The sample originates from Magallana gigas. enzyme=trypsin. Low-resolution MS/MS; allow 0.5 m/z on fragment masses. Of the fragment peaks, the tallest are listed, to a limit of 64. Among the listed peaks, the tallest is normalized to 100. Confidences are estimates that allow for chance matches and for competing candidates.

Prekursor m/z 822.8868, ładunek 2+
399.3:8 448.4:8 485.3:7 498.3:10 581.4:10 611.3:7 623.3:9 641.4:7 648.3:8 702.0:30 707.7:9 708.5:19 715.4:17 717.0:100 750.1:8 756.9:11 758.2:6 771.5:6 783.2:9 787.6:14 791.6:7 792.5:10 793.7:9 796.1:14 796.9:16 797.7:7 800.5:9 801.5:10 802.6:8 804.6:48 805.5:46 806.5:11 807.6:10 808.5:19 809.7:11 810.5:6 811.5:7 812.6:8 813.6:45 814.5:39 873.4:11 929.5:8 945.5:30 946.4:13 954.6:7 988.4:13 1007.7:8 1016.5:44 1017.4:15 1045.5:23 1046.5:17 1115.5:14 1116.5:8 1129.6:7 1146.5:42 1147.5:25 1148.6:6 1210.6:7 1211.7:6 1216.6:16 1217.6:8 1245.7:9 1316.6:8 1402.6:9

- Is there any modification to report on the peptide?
  Yes, the peptide carries carbamidomethylation on C8.

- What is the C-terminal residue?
  It is arginine (R).

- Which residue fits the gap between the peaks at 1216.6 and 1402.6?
  It works out to 186.0, which fits tryptophan (W) (residue mass 186.1).

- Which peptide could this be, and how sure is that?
  NQWTVAHC[+57.0215]TVWSR
Conf.: 99%

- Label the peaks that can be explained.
  813.6: prec-H2O^2+, 1016.5: y8, 945.5: y7, 702.0: y11^2+, 808.5: y6, 1216.6: y10, 1017.4: y8 13C, 1115.5: y9, 946.4: y7 13C, 809.7: y6 13C, 1402.6: y11, 1116.5: y9 13C, 448.4: y3, 648.3: y5, 1217.6: y10 13C, 611.3: b5-H2O